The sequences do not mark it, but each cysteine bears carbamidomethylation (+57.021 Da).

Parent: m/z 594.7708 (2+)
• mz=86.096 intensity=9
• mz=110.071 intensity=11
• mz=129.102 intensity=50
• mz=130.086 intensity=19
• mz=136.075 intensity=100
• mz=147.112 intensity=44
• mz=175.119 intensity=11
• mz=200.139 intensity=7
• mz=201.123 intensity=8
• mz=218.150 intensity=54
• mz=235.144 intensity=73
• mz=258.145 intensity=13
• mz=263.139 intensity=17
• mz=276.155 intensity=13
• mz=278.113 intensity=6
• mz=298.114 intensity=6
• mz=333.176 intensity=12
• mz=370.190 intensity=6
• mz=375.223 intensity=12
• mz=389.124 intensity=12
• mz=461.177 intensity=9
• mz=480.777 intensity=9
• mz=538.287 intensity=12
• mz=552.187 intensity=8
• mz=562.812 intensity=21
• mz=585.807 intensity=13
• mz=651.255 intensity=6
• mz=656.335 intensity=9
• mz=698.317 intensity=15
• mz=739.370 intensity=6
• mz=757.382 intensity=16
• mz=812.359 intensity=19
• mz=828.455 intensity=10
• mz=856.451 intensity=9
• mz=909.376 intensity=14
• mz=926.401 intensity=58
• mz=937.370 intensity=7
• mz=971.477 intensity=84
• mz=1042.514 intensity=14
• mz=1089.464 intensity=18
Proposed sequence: VYNNCYVEK, very strong
Modified residues: only the fixed ones | Chemical formula: C52H77N13O17S | Calculated monoisotopic mass: 1187.5281 Da | Precursor mass error: -0.9 ppm | Bonds covered: 8 of 8
Peak identities: 129.102 (y1-H2O), 130.086 (y1-NH3), 136.075 (imm. Y), 147.112 (y1), 235.144 (a2), 258.145 (y2-H2O), 263.139 (b2), 276.155 (y2), 278.113 (int. YN), 375.223 (y3), 389.124 (int. NNC), 538.287 (y4), 552.187 (int. YNNC), 651.255 (b5), 698.317 (y5), 812.359 (y6), 909.376 (y7-NH3), 926.401 (y7), 1089.464 (y8)

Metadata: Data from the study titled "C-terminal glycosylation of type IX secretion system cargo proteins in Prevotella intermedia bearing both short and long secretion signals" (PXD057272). The material is from Prevotella intermedia ATCC 25611 = DSM 20706. Sample details: strain: ATCC 25611; medium: brain-heart infusion and tryptic soy broth with hemin, vitamin K and cysteine; time: 24 h growth. The protease used was trypsin. For these measurements the instrument was Orbitrap Fusion Lumos.